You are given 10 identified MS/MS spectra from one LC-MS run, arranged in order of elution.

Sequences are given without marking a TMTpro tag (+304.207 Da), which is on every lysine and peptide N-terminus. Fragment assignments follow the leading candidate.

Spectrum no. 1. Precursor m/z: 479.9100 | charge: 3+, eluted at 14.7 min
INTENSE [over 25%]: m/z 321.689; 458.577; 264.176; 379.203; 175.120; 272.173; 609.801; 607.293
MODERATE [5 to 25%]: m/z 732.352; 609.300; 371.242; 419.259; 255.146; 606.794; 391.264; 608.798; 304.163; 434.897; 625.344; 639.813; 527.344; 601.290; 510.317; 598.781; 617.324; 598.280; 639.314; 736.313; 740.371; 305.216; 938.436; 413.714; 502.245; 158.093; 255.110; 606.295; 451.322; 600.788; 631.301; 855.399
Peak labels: 175.120 = y1; 272.173 = y2; 371.242 = y3; 527.344 = y4; 264.176 = y4^2; 321.689 = y5^2; 379.203 = y6^2; 419.259 = b1; 158.093 = y1-NH3; 255.146 = y2-NH3; 510.317 = y4-NH3; 625.344 = y5-NH3; 740.371 = y6-NH3; 855.399 = y7-NH3; 617.324 = b3-CH4SO; 732.352 = b4-CH4SO; 391.264 = a1; 458.577 = precursor-CH4SO^3; 305.216 = intact tag
Plausible peptides: {"NM(ox)DDDRVPR": "99%"}

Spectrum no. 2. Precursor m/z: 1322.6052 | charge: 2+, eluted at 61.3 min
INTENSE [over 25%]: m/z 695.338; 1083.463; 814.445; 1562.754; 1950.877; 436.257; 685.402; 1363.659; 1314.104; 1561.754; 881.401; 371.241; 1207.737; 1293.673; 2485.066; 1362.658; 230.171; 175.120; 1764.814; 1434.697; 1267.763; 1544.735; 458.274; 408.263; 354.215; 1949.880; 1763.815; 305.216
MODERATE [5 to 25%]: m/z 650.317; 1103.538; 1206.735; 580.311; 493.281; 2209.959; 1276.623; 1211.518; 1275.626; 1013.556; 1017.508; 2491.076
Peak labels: 175.120 = y1; 371.241 = y3; 458.274 = y4; 685.402 = y6; 814.445 = y7; 1103.538 = y10; 1275.626 = y12; 1362.658 = y13; 1561.754 = y15; 1763.815 = y17; 1949.880 = y19; 436.257 = b1; 493.281 = b2; 580.311 = b3; 695.338 = b4; 881.401 = b6; 1083.463 = b8; 1211.518 = b9; 354.215 = y3-NH3; 1544.735 = y15-NH3; 408.263 = a1; 1314.104 = precursor-NH3^2; 305.216 = intact tag; 1276.623 = y12 isotope; 1363.659 = y13 isotope; 1764.814 = y17 isotope
Plausible peptides: {"MGSDGESDQASATSSDEVQSPVR": "99%"}

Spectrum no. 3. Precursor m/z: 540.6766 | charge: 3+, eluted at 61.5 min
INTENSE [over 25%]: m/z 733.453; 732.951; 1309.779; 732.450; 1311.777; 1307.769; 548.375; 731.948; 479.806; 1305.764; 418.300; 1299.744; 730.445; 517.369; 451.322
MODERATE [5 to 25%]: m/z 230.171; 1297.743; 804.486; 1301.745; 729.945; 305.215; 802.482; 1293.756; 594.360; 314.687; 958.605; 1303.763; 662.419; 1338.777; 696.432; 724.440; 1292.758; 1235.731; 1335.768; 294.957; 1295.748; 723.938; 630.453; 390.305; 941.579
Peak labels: 451.322 = y1; 548.375 = y2; 662.419 = y3; 418.300 = b1; 517.369 = b2; 630.453 = b3; 958.605 = b6; 479.806 = b6^2; 941.579 = b6-NH3; 390.305 = a1; 305.215 = intact tag
Plausible peptides: {"IVLRGDNPK": "99%"}

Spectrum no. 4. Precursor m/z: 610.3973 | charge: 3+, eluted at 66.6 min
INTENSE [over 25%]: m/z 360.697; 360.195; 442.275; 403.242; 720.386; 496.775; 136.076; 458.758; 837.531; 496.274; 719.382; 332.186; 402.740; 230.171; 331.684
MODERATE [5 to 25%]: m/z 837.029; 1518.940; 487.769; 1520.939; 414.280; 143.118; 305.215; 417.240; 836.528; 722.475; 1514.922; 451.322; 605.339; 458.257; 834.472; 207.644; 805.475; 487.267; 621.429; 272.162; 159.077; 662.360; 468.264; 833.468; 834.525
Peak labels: 451.322 = y1; 621.429 = y3; 722.475 = y4; 305.215 = intact tag
Plausible peptides: {"EKIQTGLK": "90%"}

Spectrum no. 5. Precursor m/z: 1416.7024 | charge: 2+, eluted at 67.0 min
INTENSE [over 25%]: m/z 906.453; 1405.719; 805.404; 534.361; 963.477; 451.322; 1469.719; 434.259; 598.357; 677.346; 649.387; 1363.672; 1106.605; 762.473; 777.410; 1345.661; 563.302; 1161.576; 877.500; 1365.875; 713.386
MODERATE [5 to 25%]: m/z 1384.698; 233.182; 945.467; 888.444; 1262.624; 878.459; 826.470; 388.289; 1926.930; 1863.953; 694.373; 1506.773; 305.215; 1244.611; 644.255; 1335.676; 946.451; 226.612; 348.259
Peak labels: 451.322 = y1; 598.357 = y2; 713.386 = y3; 826.470 = y4; 1469.719 = y10; 1926.930 = y15; 434.259 = b1; 563.302 = b2; 677.346 = b3; 805.404 = b4; 906.453 = b5; 963.477 = b6; 1161.576 = b8; 1262.624 = b9; 1363.672 = b10; 534.361 = y2-CH4SO; 649.387 = y3-CH4SO; 762.473 = y4-CH4SO; 877.500 = y5-CH4SO; 1106.605 = y7-CH4SO; 1405.719 = y10-CH4SO; 1506.773 = y11-CH4SO; 888.444 = b5-H2O; 945.467 = b6-H2O; 946.451 = b6-NH3; 1244.611 = b9-H2O; 1345.661 = b10-H2O; 777.410 = a4; 878.459 = a5; 1335.676 = a10; 1384.698 = precursor-CH4SO^2; 644.255 = PSDTQD internal; 305.215 = intact tag
Plausible peptides: {"EENQTGPTTTPSDTQDLDM(ox)K": "99%"}

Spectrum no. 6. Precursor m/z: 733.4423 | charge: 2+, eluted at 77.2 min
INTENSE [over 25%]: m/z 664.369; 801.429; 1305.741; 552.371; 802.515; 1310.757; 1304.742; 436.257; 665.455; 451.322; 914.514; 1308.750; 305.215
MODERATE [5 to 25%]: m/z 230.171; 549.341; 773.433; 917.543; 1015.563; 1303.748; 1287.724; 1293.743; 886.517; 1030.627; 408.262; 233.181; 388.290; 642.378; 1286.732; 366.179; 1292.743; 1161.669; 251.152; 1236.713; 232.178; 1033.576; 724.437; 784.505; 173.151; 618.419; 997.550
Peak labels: 451.322 = y1; 552.371 = y2; 665.455 = y3; 802.515 = y4; 917.543 = y5; 1030.627 = y6; 436.257 = b1; 549.341 = b2; 664.369 = b3; 801.429 = b4; 914.514 = b5; 1015.563 = b6; 784.505 = y4-H2O; 997.550 = b6-H2O; 408.262 = a1; 773.433 = a4; 886.517 = a5; 724.437 = precursor-H2O^2; 251.152 = HL internal; 366.179 = LDH internal; 305.215 = intact tag
Plausible peptides: {"MLDHLTK": "99%"}

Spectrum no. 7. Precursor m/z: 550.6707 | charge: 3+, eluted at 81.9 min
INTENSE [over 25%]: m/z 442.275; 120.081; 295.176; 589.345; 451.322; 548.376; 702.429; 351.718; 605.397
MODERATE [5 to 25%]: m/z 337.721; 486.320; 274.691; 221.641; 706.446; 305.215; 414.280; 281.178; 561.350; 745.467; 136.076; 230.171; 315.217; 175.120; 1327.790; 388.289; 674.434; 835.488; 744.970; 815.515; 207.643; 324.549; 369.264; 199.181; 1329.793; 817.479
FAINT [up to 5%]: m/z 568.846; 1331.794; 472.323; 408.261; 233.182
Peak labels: 451.322 = y1; 548.376 = y2; 274.691 = y2^2; 605.397 = y3; 706.446 = y4; 835.488 = y5; 442.275 = b1; 221.641 = b1^2; 589.345 = b2; 295.176 = b2^2; 702.429 = b3; 351.718 = b3^2; 815.515 = b4; 408.261 = b4^2; 817.479 = y5-H2O; 414.280 = a1; 561.350 = a2; 674.434 = a3; 120.081 = imm F; 305.215 = intact tag
Plausible peptides: {"HFLIETGPK": "99%"}

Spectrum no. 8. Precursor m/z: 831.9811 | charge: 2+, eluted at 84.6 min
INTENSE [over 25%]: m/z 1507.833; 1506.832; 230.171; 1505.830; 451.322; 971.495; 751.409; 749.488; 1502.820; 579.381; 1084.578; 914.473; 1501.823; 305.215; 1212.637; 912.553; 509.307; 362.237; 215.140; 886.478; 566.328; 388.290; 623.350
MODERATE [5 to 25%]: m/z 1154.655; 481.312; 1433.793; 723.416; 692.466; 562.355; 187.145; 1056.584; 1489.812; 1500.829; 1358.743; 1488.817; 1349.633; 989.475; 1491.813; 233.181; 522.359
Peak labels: 451.322 = y1; 579.381 = y2; 692.466 = y3; 749.488 = y4; 912.553 = y5; 1154.655 = y8; 362.237 = b1; 509.307 = b2; 566.328 = b3; 623.350 = b4; 751.409 = b5; 914.473 = b6; 971.495 = b7; 1084.578 = b8; 1212.637 = b9; 562.355 = y2-NH3; 481.312 = a2; 723.416 = a5; 886.478 = a6; 1056.584 = a8; 305.215 = intact tag
Plausible peptides: {"GFGGQYGIQK": "99%"}

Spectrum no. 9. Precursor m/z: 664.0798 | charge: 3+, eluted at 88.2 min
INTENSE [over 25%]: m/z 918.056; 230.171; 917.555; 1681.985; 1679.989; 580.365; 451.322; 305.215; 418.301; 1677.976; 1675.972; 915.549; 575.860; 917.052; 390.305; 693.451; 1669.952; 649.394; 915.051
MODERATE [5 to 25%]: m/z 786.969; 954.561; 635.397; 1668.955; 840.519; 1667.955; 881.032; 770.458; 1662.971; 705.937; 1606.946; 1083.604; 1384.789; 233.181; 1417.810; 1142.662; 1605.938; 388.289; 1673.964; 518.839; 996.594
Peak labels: 451.322 = y1; 580.365 = y2; 693.451 = y3; 840.519 = y4; 954.561 = y5; 1083.604 = y6; 786.969 = y8^2; 418.301 = b1; 518.839 = b4^2; 575.860 = b5^2; 649.394 = b6^2; 705.937 = b7^2; 770.458 = b8^2; 390.305 = a1; 305.215 = intact tag
Plausible peptides: {"IGKENFIEK": "99%"}

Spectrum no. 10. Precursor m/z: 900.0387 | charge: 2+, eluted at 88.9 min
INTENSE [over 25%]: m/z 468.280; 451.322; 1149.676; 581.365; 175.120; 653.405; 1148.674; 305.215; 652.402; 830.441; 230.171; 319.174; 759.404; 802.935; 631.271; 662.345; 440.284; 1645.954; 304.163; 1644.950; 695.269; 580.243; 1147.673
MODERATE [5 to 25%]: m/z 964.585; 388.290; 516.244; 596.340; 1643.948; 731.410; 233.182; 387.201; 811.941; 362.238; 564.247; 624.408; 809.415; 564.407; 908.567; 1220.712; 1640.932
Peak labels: 451.322 = y1; 564.407 = y2; 1147.673 = y9; 468.280 = b1; 581.365 = b2; 652.402 = b3; 440.284 = a1; 624.408 = a3; 305.215 = intact tag
Plausible peptides: {"YLAPSGPSGTLK": "90%"}

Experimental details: Species of origin: Mus musculus. The study examines how protein solubility in mouse cerebellum changes with age, profiling soluble and insoluble (insolubilome) tissue fractions. Samples were pooled in one 18-plex TMT set, and each run is one basic pH reverse phase fraction of that pooled mix. Sample details: run type: fraction series; material: cerebellum; fraction: 20. Digest: trypsin. Spectra were recorded on Orbitrap Exploris 480 using HCD fragmentation.